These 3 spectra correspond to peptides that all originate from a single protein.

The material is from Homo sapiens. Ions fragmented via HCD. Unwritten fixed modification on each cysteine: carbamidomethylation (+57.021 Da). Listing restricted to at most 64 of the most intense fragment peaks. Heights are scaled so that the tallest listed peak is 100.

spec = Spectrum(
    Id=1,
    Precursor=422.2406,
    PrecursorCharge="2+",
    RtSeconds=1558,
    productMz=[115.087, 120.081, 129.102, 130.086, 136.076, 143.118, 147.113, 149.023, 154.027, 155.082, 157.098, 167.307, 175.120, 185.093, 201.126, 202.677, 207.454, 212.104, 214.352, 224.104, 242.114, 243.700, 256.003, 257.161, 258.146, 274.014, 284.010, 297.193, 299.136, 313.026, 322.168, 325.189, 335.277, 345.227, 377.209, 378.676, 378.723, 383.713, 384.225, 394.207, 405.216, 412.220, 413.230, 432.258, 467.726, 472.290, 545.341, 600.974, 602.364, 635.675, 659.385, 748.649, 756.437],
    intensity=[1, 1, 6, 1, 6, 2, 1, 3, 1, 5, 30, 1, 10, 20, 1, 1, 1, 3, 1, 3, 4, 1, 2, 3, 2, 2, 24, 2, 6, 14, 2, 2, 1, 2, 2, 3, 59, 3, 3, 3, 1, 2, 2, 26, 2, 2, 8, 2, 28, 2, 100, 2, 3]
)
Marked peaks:
mz,ion
175.120,y1
345.227,y3
432.258,y4
545.341,y5
602.364,y6
659.385,y7
756.437,y8
378.723,y8++
185.093,b2
242.114,b3
299.136,b4
412.220,b5
257.161,y2-NH3
224.104,b3-H2O
394.207,b5-H2O
157.098,a2
384.225,a5
413.230,parent-H2O++
155.082,internal PG
201.126,internal LS
212.104,internal PGG
258.146,internal GLS
325.189,internal PGGL
Top hit: SPGGLSAVR
Assignment confidence: 99%

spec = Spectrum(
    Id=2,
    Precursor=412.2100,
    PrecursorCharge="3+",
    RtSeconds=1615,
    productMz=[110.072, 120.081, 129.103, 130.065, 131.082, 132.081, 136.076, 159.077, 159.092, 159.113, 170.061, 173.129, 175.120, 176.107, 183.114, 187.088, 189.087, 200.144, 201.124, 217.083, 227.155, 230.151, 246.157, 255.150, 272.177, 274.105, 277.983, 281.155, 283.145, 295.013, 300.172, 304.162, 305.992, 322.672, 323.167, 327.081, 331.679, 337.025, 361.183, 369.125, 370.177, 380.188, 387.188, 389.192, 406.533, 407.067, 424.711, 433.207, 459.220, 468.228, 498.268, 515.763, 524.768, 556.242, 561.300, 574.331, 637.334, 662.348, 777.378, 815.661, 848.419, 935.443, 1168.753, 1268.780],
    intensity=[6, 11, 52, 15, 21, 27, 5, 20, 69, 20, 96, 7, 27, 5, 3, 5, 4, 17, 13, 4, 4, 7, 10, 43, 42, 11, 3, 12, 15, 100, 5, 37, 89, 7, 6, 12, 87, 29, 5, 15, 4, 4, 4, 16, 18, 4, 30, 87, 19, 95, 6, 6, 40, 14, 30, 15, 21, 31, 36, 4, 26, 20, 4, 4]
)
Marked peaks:
mz,ion
175.120,y1
304.162,y2
433.207,y3
561.300,y4
281.155,y4++
662.348,y5
331.679,y5++
777.378,y6
389.192,y6++
848.419,y7
424.711,y7++
935.443,y8
468.228,y8++
524.768,y9++
300.172,b2
322.672,y5-H2O++
323.167,y5-NH3++
380.188,y6-H2O++
459.220,y8-H2O++
515.763,y9-H2O++
272.177,a2
406.533,parent-NH3+++
131.082,internal SA-CO
159.077,internal SA
173.129,internal LS-CO
183.114,internal LS-H2O
189.087,internal DT-CO
201.124,internal LS
217.083,internal DT
230.151,internal TK
274.105,internal SAD
387.188,internal KEE
159.092,imm W
Top hit: WLSADTKEER
Assignment confidence: 99%

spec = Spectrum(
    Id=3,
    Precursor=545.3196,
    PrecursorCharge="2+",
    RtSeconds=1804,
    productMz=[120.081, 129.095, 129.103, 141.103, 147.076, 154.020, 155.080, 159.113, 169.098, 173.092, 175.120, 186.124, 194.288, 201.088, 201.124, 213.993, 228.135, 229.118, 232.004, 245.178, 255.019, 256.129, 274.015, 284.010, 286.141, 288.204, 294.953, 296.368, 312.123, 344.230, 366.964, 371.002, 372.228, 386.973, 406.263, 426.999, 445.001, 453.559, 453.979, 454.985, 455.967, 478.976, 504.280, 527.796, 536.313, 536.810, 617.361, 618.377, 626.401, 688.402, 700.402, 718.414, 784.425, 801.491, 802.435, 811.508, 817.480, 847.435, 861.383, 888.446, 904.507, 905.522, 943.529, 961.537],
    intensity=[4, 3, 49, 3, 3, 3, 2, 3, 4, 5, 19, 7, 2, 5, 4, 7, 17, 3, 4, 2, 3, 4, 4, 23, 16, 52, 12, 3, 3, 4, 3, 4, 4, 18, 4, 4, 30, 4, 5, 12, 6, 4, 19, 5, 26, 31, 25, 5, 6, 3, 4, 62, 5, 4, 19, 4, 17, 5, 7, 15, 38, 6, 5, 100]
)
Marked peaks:
mz,ion
175.120,y1
288.204,y2
504.280,y4
617.361,y5
718.414,y6
817.480,y7
904.507,y8
961.537,y9
186.124,b2
372.228,b4
802.435,b8
700.402,y6-H2O
943.529,y9-H2O
169.098,b2-NH3
256.129,b3-NH3
228.135,b5-H2O++
784.425,b8-H2O
344.230,a4
536.313,parent-H2O++
536.810,parent-NH3++
201.124,internal VT
Top hit: KGSVTLSEIR
Assignment confidence: 99%

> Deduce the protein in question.
Anillin (ANLN, Q9NQW6).

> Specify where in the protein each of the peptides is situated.
KGSVTLSEIR (801-810), SPGGLSAVR (927-935), WLSADTKEER (1086-1095).

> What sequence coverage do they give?
Covered: 29 of 1124 residues = 3%.